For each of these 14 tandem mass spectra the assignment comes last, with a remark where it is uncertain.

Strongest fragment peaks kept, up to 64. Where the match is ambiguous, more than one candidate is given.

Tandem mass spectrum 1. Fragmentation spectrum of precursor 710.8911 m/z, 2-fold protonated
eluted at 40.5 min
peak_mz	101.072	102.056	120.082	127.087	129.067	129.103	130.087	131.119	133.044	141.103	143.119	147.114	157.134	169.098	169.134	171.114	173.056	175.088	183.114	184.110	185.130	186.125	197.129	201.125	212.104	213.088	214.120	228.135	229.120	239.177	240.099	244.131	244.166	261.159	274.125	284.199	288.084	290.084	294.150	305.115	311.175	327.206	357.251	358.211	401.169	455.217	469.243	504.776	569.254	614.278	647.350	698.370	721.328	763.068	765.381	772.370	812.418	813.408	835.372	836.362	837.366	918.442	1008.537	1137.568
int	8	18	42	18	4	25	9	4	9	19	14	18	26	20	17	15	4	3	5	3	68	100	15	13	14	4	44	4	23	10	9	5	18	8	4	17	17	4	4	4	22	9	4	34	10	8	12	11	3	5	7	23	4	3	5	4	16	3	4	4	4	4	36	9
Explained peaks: 147.11 [y1]; 244.17 [y2]; 357.25 [y3]; 698.37 [y6]; 812.42 [y7]; 1008.54 [y9]; 504.78 [y9(2+)]; 1137.57 [y10]; 185.13 [b2]; 284.20 [b3]; 129.10 [y1-H2O]; 130.09 [y1-NH3]; 157.13 [a2]; 311.18 [int(PVN)]; 455.22 [int(PS[Formyl]EL)]; 102.06 [immonium E]
Ranked matches:
1. IAVEPVNPS[Formyl]ELPK (85%)
Formula: C64H105N15O21
Error: +4.7 ppm

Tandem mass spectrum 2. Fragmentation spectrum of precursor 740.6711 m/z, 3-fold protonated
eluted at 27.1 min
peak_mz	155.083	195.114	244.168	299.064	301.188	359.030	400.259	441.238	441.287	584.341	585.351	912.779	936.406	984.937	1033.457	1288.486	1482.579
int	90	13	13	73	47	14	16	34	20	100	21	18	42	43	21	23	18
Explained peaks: 244.17 [y2]; 301.19 [y3]; 400.26 [y4]; 584.34 [y6]; 936.41 [y17(2+)]; 984.94 [y18(2+)]; 1033.46 [y19(2+)]; 155.08 [b2]; 195.11 [int(PP)]
Ranked matches:
1. GPPPPP[Oxidation]GDENREM[Oxidation]DDPSVGPK (35%)

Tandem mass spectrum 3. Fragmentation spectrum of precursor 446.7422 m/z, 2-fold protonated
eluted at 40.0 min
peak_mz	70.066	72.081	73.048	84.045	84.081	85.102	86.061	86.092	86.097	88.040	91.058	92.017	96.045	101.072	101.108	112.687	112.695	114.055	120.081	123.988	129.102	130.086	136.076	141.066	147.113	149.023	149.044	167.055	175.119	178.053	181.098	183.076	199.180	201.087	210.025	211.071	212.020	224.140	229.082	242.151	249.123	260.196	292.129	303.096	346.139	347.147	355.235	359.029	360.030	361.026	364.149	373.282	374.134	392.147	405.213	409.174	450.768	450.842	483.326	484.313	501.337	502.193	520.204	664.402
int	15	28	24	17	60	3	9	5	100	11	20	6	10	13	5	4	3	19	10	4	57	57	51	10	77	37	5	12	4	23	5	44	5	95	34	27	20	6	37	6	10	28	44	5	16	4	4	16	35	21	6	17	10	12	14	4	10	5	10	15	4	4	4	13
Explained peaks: 147.11 [y1]; 260.20 [y2]; 373.28 [y3]; 501.34 [y4]; 664.40 [y5]; 229.08 [b2]; 392.15 [b3]; 520.20 [b4]; 129.10 [y1-H2O]; 130.09 [y1-NH3]; 483.33 [y4-H2O]; 484.31 [y4-NH3]; 211.07 [b2-H2O]; 374.13 [b3-H2O]; 502.19 [b4-H2O]; 114.06 [a1]; 201.09 [a2]; 364.15 [a3]; 242.15 [int(QL)]; 292.13 [int(YQ)]; 355.24 [int(QLL)]; 405.21 [int(YQL)]; 84.05 [immonium Q-NH3]; 84.08 [immonium K-NH3]; 86.10 [immonium L/I]; 88.04 [immonium D]; 101.07 [immonium Q]; 101.11 [immonium K]; 136.08 [immonium Y]
Ranked matches:
1. [Delta:H(2)C(2)]-DSYQLLK (75%)

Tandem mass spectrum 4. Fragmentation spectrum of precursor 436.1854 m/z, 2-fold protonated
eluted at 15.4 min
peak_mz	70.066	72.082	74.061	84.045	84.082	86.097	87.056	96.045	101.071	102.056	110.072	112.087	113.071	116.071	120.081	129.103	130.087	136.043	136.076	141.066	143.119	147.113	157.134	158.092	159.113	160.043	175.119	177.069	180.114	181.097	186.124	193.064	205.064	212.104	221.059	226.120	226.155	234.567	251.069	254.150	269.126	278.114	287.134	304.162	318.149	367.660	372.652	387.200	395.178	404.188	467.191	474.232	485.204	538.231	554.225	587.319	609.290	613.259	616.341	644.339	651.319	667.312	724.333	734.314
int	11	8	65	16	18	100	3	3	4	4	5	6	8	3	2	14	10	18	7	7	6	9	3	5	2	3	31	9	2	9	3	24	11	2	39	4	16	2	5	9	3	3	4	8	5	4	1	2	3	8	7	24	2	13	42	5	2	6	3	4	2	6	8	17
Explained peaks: 175.12 [y1]; 304.16 [y2]; 467.19 [y3]; 554.23 [y4]; 667.31 [y5]; 724.33 [y6]; 205.06 [b2]; 318.15 [b3]; 158.09 [y1-NH3]; 287.13 [y2-NH3]; 141.07 [b2-CH4SO]; 254.15 [b3-CH4SO]; 177.07 [a2]; 404.19 [prec-CH4SO(2+)]; 84.05 [immonium E-H2O]; 86.10 [immonium L/I]; 102.06 [immonium E]; 112.09 [immonium R-NH3]
Ranked matches:
1. M[Oxidation]GLSM[Dioxidation]ER (90%)
Formula: C32H58N10O14S2
Error: -1.5 ppm

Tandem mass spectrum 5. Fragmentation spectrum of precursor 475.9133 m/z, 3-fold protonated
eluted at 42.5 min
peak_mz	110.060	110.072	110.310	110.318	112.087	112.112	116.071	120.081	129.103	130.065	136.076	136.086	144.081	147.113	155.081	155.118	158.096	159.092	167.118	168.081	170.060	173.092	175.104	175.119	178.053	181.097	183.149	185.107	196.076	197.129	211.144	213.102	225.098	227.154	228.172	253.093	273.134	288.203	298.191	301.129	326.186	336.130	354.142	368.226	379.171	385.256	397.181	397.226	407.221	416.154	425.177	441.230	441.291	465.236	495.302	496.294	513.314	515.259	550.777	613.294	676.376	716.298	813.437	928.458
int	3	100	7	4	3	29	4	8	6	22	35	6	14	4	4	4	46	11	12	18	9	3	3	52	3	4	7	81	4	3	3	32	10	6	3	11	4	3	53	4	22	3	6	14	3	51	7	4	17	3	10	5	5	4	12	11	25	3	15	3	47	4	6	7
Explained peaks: 175.12 [y1]; 288.20 [y2]; 385.26 [y3]; 513.31 [y4]; 676.38 [y5]; 813.44 [y6]; 407.22 [y6(2+)]; 928.46 [y7]; 515.26 [y8(2+)]; 550.78 [y9(2+)]; 326.19 [b2]; 397.23 [b3]; 613.29 [b5]; 368.23 [y3-NH3]; 495.30 [y4-H2O]; 112.11 [a1]; 298.19 [a2]; 155.08 [int(AT-H2O)]; 173.09 [int(AT)]; 183.15 [int(PL-CO)]; 211.14 [int(PL)]; 225.10 [int(DH-CO)]; 253.09 [int(DH)]; 273.13 [int(HY-CO)]; 301.13 [int(HY)]; 336.13 [int(TDH-H2O)]; 354.14 [int(TDH)]; 416.15 [int(DHY)]; 425.18 [int(ATDH)]; 110.07 [immonium H]; 112.09 [immonium R-NH3]; 136.08 [immonium Y]; 159.09 [immonium W]
Ranked matches:
1. [Delta:H(2)C(2)]-LWATDHYQPLR (90%)
Error: -1.4 ppm

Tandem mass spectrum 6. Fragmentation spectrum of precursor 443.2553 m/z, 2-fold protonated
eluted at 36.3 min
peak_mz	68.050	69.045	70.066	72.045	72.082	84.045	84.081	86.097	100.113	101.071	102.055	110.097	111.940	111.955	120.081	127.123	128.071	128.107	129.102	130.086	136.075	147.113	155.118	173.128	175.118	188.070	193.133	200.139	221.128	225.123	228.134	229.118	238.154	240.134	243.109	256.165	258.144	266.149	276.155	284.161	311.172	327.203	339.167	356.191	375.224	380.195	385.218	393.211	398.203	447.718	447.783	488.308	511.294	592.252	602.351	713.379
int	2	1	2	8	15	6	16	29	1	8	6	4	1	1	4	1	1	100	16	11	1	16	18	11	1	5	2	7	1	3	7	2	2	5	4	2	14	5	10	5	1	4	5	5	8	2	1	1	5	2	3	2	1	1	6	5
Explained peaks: 147.11 [y1]; 276.16 [y2]; 375.22 [y3]; 488.31 [y4]; 602.35 [y5]; 284.16 [b2]; 398.20 [b3]; 511.29 [b4]; 129.10 [y1-H2O]; 130.09 [y1-NH3]; 258.14 [y2-H2O]; 713.38 [y6-NH3]; 266.15 [b2-H2O]; 380.20 [b3-H2O]; 128.11 [a1]; 256.17 [a2]; 200.14 [int(NL-CO)]; 228.13 [int(NL)]; 229.12 [int(VE)]; 243.11 [int(QN)]; 327.20 [int(NLV)]; 356.19 [int(QNL)]; 72.08 [immonium V]; 84.05 [immonium E-H2O]; 84.08 [immonium K-NH3]; 86.10 [immonium L/I]; 101.07 [immonium Q]; 102.06 [immonium E]
Ranked matches:
1. [Acetyl]-LQNLVEK (90%)
Formula: C39H68N10O13
Error: -0.8 ppm

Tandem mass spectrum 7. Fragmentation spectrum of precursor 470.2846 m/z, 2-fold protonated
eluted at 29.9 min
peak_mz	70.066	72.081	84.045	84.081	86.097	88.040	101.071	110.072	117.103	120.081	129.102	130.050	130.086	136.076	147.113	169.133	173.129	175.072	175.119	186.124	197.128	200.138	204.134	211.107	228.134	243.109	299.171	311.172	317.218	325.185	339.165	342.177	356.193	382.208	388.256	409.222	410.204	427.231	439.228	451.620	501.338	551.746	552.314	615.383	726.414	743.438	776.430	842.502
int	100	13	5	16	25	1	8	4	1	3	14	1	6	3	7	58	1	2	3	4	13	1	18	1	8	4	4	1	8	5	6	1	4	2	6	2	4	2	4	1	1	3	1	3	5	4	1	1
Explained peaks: 147.11 [y1]; 204.13 [y2]; 317.22 [y3]; 388.26 [y4]; 501.34 [y5]; 615.38 [y6]; 743.44 [y7]; 842.50 [y8]; 197.13 [b2]; 325.19 [b3]; 439.23 [b4]; 552.31 [b5]; 129.10 [y1-H2O]; 130.09 [y1-NH3]; 186.12 [y2-H2O]; 726.41 [y7-NH3]; 776.43 [b8-NH3]; 169.13 [a2]; 200.14 [int(VQ-CO)]; 228.13 [int(VQ)]; 243.11 [int(QN)]; 299.17 [int(NLA)]; 342.18 [int(VQN)]; 356.19 [int(QNL)]; 427.23 [int(QNLA)]; 70.07 [immonium P]; 72.08 [immonium V]; 84.05 [immonium Q-NH3]; 84.08 [immonium K-NH3]; 86.10 [immonium L/I]; 101.07 [immonium Q]
Ranked matches:
1. PVQNLALGK (99%)
Formula: C42H74N12O12
Error: -0.3 ppm

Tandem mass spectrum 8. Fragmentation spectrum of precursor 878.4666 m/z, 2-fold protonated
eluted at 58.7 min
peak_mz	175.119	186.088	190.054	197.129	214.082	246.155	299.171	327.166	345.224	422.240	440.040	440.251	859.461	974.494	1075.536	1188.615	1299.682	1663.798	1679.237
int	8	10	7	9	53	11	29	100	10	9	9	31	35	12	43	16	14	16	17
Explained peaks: 175.12 [y1]; 246.16 [y2]; 345.22 [y3]; 859.46 [y8]; 974.49 [y9]; 1075.54 [y10]; 1188.62 [y11]; 214.08 [b2]; 327.17 [b3]; 440.25 [b4]; 422.24 [b4-H2O]; 186.09 [a2]; 299.17 [a3]
Ranked matches:
1. [Formyl]-NALLQLTDSQIADVAR (85%)
Formula: C74H126N22O27
Error: +1.3 ppm

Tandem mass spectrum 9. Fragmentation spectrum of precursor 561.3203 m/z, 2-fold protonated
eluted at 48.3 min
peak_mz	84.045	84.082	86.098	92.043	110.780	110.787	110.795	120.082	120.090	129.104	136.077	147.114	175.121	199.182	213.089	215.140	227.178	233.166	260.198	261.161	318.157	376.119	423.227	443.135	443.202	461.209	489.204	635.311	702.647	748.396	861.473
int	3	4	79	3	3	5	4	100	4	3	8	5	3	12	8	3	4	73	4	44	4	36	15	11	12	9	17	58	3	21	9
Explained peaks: 147.11 [y1]; 260.20 [y2]; 423.23 [y3]; 635.31 [y5]; 318.16 [y5(2+)]; 748.40 [y6]; 861.47 [y7]; 261.16 [b2]; 129.10 [y1-H2O]; 233.17 [a2]; 199.18 [int(LI-CO)]; 213.09 [int(PD)]; 227.18 [int(LI)]; 376.12 [int(PDM[Dioxidation])]; 489.20 [int(LPDM[Dioxidation])]; 84.08 [immonium K-NH3]; 86.10 [immonium L/I]; 120.08 [immonium F]
Ranked matches:
1. FLILPDM[Dioxidation]LK (90%)
Formula: C53H88N10O14S
Error: +5.2 ppm

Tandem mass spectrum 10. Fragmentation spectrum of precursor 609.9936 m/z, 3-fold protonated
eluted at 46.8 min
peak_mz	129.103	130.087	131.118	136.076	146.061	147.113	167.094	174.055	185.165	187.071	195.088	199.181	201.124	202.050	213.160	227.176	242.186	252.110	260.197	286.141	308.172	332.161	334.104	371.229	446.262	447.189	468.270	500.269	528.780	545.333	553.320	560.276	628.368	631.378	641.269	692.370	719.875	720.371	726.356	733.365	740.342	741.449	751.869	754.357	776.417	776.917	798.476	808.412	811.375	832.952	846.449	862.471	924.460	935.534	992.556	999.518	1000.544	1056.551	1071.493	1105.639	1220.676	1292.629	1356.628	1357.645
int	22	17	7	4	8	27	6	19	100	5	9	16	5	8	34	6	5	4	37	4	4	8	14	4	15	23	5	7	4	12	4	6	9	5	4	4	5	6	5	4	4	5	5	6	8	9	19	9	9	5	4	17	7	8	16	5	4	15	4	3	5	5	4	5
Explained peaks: 147.11 [y1]; 260.20 [y2]; 446.26 [y4]; 545.33 [y5]; 692.37 [y6]; 862.47 [y8]; 500.27 [y9(2+)]; 1056.55 [y10]; 528.78 [y10(2+)]; 751.87 [y13(2+)]; 808.41 [y14(2+)]; 213.16 [b2]; 720.37 [b13(2+)]; 129.10 [y1-H2O]; 130.09 [y1-NH3]; 242.19 [y2-H2O]; 371.23 [y3-H2O]; 628.37 [y6-CH4SO]; 741.45 [y7-CH4SO]; 798.48 [y8-CH4SO]; 935.53 [y9-CH4SO]; 468.27 [y9-CH4SO(2+)]; 992.56 [y10-CH4SO]; 1105.64 [y11-CH4SO]; 719.88 [y13-CH4SO(2+)]; 776.42 [y14-CH4SO(2+)]; 185.17 [a2]; 167.09 [int(GH-CO)]; 187.07 [int(GE)]; 195.09 [int(GH)]; 199.18 [int(LL-CO)]; 227.18 [int(LL)]; 252.11 [int(GHG)]; 286.14 [int(DIG)]; 308.17 [int(IGH)]; 332.16 [int(LW[Dioxidation])]; 334.10 [int(W[Dioxidation]D)]; 447.19 [int(LW[Dioxidation]D)]; 560.28 [int(LLW[Dioxidation]D)]; 776.92 [y14-CH4SO(2+) iso1]
Ranked matches:
1. VLLW[Dioxidation]DIGHGLM[Oxidation]VGELK (85%)
Formula: C83H134N20O24S
Error: -0.6 ppm

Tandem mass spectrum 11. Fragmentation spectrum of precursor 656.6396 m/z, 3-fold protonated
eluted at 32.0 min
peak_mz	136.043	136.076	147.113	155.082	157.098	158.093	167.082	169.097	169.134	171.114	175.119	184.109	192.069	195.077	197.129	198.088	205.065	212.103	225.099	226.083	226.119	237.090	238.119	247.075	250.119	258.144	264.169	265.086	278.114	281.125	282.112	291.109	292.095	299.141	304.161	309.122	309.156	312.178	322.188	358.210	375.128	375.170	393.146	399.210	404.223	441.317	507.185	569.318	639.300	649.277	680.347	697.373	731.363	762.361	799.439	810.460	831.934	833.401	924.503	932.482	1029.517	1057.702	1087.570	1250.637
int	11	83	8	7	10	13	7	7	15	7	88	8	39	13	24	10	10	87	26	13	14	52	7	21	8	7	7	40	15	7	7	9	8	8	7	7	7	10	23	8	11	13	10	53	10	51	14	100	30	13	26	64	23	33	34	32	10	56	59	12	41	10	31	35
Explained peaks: 175.12 [y1]; 312.18 [y2]; 399.21 [y3]; 569.32 [y5]; 697.37 [y6]; 810.46 [y7]; 924.50 [y8]; 1087.57 [y9]; 1250.64 [y10]; 731.36 [y12(2+)]; 265.09 [b2]; 393.15 [b3]; 507.19 [b4]; 158.09 [y1-NH3]; 680.35 [y6-NH3]; 247.08 [b2-H2O]; 375.13 [b3-H2O]; 136.04 [a1]; 237.09 [a2]; 171.11 [int(GI)]; 184.11 [int(NP-CO)]; 212.10 [int(NP)]; 225.10 [int(SH)]; 250.12 [int(NY-CO)]; 258.14 [int(GIS)]; 278.11 [int(NY)]; 375.17 [int(PNY)]; 136.08 [immonium Y]
Ranked matches:
1. M[Dioxidation]TQNPNYYNLQGISHR (90%)
Formula: C83H126N26O28S
Error: +0.7 ppm

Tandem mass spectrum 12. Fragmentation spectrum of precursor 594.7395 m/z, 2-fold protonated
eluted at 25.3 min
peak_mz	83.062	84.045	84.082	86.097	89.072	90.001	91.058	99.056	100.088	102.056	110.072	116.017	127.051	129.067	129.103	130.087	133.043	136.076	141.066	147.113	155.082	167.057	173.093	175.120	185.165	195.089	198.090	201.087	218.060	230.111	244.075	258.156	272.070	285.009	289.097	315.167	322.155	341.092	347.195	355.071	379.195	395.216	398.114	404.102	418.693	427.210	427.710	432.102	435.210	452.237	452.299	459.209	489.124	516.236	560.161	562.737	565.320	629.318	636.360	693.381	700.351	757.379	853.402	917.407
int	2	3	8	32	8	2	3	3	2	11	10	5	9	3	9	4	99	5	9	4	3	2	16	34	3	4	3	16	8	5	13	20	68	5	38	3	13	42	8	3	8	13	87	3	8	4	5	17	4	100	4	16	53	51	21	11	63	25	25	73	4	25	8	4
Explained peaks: 175.12 [y1]; 322.16 [y2]; 459.21 [y3]; 516.24 [y4]; 629.32 [y5]; 315.17 [y5(2+)]; 700.35 [y6]; 757.38 [y7]; 379.20 [y7(2+)]; 917.41 [y8]; 272.07 [b3]; 432.10 [b4]; 489.12 [b5]; 560.16 [b6]; 258.16 [y2-CH4SO]; 395.22 [y3-CH4SO]; 452.24 [y4-CH4SO]; 565.32 [y5-CH4SO]; 636.36 [y6-CH4SO]; 693.38 [y7-CH4SO]; 347.20 [y7-CH4SO(2+)]; 116.02 [a1]; 244.08 [a3]; 289.10 [int(GAC[Carbamidomethyl])]; 86.10 [immonium L/I]; 110.07 [immonium H]; 133.04 [immonium C(cam)]
Ranked matches:
1. C[Pyro-carbamidomethyl]GAC[Carbamidomethyl]GAIGHM[Oxidation]R (70%)

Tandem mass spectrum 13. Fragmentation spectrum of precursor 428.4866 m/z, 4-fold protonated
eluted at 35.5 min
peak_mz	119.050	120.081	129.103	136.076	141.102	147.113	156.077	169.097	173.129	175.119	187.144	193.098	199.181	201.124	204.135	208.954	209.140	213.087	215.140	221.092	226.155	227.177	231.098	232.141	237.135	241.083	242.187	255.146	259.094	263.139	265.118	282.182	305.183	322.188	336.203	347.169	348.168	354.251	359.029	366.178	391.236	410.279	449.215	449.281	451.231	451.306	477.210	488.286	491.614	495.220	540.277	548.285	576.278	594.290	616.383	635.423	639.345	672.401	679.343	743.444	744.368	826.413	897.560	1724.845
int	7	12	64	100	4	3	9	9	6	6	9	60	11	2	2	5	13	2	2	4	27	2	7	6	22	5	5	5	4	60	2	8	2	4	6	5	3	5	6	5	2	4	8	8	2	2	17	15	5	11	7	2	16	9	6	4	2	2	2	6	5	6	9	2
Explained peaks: 263.14 [y2]; 391.24 [y3]; 488.29 [y4]; 616.38 [y5]; 897.56 [y8]; 449.28 [y8(2+)]; 221.09 [b2]; 548.29 [b10(2+)]; 672.40 [y12-H2O(2+)]; 193.10 [a2]; 141.10 [int(PA-CO)]; 169.10 [int(PA)]; 209.14 [int(VH-CO)]; 226.16 [int(KP)]; 231.10 [int(EE-CO)]; 237.14 [int(VH)]; 241.08 [int(EE-H2O)]; 242.19 [int(LK)]; 259.09 [int(EE)]; 282.18 [int(PAL)]; 336.20 [int(VHV)]; 348.17 [int(EVH-H2O)]; 354.25 [int(KPK)]; 366.18 [int(EVH)]; 410.28 [int(PALK)]; 451.31 [int(KPKP)]; 495.22 [int(EEVH)]; 635.42 [int(PALKPK)]; 120.08 [immonium F]; 136.08 [immonium Y]
Ranked matches:
1. GYEEVHVPALKPKPF (90%)
Formula: C82H123N19O21
Error: +1.9 ppm

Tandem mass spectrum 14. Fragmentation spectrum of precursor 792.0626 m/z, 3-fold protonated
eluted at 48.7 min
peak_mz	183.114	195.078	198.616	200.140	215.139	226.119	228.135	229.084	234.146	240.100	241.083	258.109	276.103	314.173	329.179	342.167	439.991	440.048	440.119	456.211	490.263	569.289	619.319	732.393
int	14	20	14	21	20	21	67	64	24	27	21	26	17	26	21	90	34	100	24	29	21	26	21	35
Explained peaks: 234.15 [y2]; 490.26 [y4]; 732.39 [y6]; 229.08 [b2]; 342.17 [b3]; 456.21 [b4]; 569.29 [b5]; 314.17 [a3]; 200.14 [int(LN-CO)]; 215.14 [int(TL)]; 228.14 [int(LN)]; 240.10 [int(QE-H2O)]; 258.11 [int(QE)]; 276.10 [int(QM[Oxidation])]
Ranked matches:
1. [Formyl]-EALNLAQM[Oxidation]QEQTLQLEQQSK (40%)

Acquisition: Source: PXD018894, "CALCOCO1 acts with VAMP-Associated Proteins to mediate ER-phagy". Sample origin: Homo sapiens. The sample: strain: Flp-In T-REx HEK293; material: cell lysate; genotype: stable expression of EGFP-CALCOCO1; treatment: bait: EGFP-CALCOCO1; extract: GFP immunoprecipitate. Proteins were digested with trypsin. Fragmentation: HCD; instrument: Q Exactive.